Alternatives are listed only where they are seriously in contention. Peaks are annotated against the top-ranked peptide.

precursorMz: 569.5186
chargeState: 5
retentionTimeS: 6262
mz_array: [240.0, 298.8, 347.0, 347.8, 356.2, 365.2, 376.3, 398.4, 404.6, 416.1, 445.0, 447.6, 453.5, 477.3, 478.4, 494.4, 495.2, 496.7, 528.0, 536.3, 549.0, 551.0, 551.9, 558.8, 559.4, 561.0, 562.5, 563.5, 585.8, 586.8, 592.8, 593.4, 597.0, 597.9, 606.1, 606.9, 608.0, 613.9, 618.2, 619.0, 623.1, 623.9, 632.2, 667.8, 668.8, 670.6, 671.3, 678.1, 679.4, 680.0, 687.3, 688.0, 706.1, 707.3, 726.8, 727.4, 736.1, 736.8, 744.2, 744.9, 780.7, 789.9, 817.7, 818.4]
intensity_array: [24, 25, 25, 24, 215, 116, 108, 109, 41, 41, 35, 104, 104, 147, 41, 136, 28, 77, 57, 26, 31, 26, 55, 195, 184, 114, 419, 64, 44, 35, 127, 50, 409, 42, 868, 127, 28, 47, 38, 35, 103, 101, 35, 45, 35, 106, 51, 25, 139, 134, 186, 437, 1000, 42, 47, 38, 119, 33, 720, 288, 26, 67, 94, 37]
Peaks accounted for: 376.3 [y1 +K[TMT6plex]] | 477.3 [y2 +T] | 365.2 [y4²⁺ +DH] | 606.1 [y8²⁺] | 679.4 [y9²⁺ +F] | 453.5 [y9³⁺] | 736.1 [y10²⁺ +L] | 416.1 [b1 +[TMT6plex]-W] | 494.4 [b4²⁺ +DK[TMT6plex]V] | 558.8 [b5²⁺ +E] | 687.3 [b7²⁺ +EQ] | 817.7 [b9²⁺ +LF] | 706.1 [b13³⁺] | 597.0 [y8-H2O²⁺] | 670.6 [y9-H2O²⁺] | 744.2 [b8²⁺ or b14³⁺] | 478.4 [y2+i]
Plausible peptides: {"[TMT6plex]-WDK[TMT6plex]VEEQLFPLRDDHTK[TMT6plex]": 0.99}
PTMs: a TMT 6/10/11-plex tag on the N-terminus, a TMT 6/10/11-plex tag on K3 and a TMT 6/10/11-plex tag on K17 | Calculated monoisotopic mass: 2842.5586 Da | Intensity explained: 54% | Bonds covered: 9 of 16 | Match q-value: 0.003 | Species: Homo sapiens | Neutral mass: 2842.557 Da | Residues whose order the peaks leave open: D2-V4, E6-Q7, P10-D13, D14-H15

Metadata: Taxon: Homo sapiens. Recorded for this sample: fraction: 18. Digestion: trypsin. Acquisition details: instrument Orbitrap Fusion Lumos, fragmentation CID. Fragment m/z values are accurate only to about 0.5.